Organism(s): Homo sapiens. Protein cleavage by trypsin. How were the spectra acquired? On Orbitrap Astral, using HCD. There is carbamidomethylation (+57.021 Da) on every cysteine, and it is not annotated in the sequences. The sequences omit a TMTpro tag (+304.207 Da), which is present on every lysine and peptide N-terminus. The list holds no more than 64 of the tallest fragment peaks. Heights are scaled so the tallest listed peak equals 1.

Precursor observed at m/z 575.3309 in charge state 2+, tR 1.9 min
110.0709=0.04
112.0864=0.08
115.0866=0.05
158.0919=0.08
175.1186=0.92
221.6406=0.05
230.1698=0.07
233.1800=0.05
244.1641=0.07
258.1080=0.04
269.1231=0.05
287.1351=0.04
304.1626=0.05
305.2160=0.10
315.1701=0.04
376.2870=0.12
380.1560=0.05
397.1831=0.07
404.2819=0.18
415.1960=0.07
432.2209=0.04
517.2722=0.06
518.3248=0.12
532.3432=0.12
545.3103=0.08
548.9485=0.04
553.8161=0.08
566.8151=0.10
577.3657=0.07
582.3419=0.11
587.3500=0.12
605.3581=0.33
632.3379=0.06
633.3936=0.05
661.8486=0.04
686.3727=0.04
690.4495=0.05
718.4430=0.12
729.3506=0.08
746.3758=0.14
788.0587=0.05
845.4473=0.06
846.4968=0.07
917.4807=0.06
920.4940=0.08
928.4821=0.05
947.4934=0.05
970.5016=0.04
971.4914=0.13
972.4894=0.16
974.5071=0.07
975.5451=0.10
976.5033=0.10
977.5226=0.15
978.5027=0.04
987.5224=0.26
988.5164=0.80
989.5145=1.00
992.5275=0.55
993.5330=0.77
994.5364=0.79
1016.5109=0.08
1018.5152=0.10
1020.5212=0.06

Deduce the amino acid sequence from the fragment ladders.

With a charge of 2+, the precursor at m/z 575.3309 amounts to 1148.647 Da as a neutral molecule.

y series from the C-terminal end, starting value H2O + H+ (19.018):
y1 175.1186: +156.1008 = R
y2 304.1626: +129.0440 = E
y3 432.2209: +128.0583 = Q
y4 545.3103: +113.0894 = L/I
y5 632.3379: +87.0276 = S
y6 746.3758: +114.0379 = N
Step from the final y ion to the whole peptide (MH+): 403.28 = V with the terminal +304.21

b ladder from the N-terminus, baseline proton = 1.007:
b1 404.2819: +403.2746 = V with the terminal +304.21
b2 518.3248: +114.0429 = N
b3 605.3581: +87.0333 = S
b4 718.4430: +113.0849 = L/I
b5 846.4968: +128.0538 = Q
b6 975.5451: +129.0483 = E
From the final b ion to the whole peptide (MH+ minus water): 156.10 = R

The spectrum is assigned to VNSLQER, calculated mass 1148.647 Da. Telling L from I takes more than these masses.

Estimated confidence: 99%
Ions assigned: 112.0864 imm(R-NH3), 158.0919 y1-NH3, 175.1186 y1, 287.1351 y2-NH3, 304.1626 y2, 305.2160 whole tag, 376.2870 a1, 404.2819 b1, 415.1960 y3-NH3, 432.2209 y3, 518.3248 b2, 545.3103 y4, 566.8151 precursor-NH3^2, 577.3657 a3, 587.3500 b3-H2O, 605.3581 b3, 632.3379 y5, 690.4495 a4, 718.4430 b4, 729.3506 y6-NH3, 746.3758 y6, 846.4968 b5, 975.5451 b6